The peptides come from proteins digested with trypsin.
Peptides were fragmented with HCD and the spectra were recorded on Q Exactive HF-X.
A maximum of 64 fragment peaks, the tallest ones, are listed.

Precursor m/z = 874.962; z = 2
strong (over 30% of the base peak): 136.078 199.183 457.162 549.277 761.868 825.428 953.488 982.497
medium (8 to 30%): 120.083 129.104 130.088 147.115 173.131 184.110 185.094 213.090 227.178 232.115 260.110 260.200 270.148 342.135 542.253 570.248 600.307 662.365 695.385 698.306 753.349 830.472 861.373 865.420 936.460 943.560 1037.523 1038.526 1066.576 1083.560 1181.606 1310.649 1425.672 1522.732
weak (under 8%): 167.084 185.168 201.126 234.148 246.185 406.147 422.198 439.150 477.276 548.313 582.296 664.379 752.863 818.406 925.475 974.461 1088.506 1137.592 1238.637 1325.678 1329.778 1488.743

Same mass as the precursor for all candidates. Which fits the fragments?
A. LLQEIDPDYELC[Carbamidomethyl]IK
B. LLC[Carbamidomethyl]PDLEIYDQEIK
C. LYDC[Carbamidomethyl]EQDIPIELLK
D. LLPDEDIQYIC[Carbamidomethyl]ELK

D fits best. b and y ions matched to peaks: 8 for A, 7 for B, 3 for C and 14 for D.

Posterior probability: 0.90
Fragment ions: 761.868 y12++, 136.078 imm Y, 457.162 int(PDED), 199.183 a2+, 953.488 y7+, 825.428 y6+, 549.277 y4+, 213.090 int(PD), 1522.732 y12+, 147.115 y1+, 342.135 int(PDE), 570.248 int(PDEDI), 129.104 y1-H2O+, 662.365 y5+, 1066.576 y8+, 227.178 b2+, 1181.606 y9+, 1310.649 y10+, 1425.672 y11+, 698.306 int(PDEDIQ), 260.200 y2+, 130.088 y1-NH3+, 936.460 y7-NH3+, 185.094 int(PD-CO), 753.349 y12-NH3++, 582.296 y9-H2O++, 752.863 y12-H2O++, 818.406 y13++